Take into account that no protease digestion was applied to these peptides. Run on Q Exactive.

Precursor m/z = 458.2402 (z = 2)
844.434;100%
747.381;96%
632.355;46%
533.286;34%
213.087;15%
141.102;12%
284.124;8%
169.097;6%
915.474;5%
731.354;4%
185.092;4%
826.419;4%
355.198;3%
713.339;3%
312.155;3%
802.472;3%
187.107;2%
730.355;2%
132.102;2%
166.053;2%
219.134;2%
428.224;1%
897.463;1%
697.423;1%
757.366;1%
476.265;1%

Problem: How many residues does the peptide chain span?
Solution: A total of 9 residues.

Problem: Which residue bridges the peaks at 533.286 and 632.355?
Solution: The residue mass of valine (V) is 99.068, which matches the gap of 99.069.

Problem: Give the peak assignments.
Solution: 132.102 -> y1, 141.102 -> a2, 169.097 -> b2, 185.092 -> PD-CO internal, 213.087 -> PD internal, 284.124 -> b3, 312.155 -> PDV internal, 428.224 -> DVGR internal, 476.265 -> y4, 533.286 -> y5, 632.355 -> y6, 730.355 -> y7-NH3, 747.381 -> y7, 826.419 -> y8-H2O, 844.434 -> y8, 915.474 -> precursor

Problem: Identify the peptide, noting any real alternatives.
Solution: APDVGRMGI, probability 0.99

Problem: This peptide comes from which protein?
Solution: Flotillin-2 (FLOT2, Q14254), residues 139 to 147.

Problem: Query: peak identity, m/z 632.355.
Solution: m/z 632.355 corresponds to y6, i.e. the last 6 residues (VGRMGI), charge 1+.

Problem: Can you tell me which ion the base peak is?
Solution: m/z 844.434 represents y8, namely the last 8 residues (PDVGRMGI), charge 1+.

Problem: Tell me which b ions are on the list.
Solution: b2 and b3.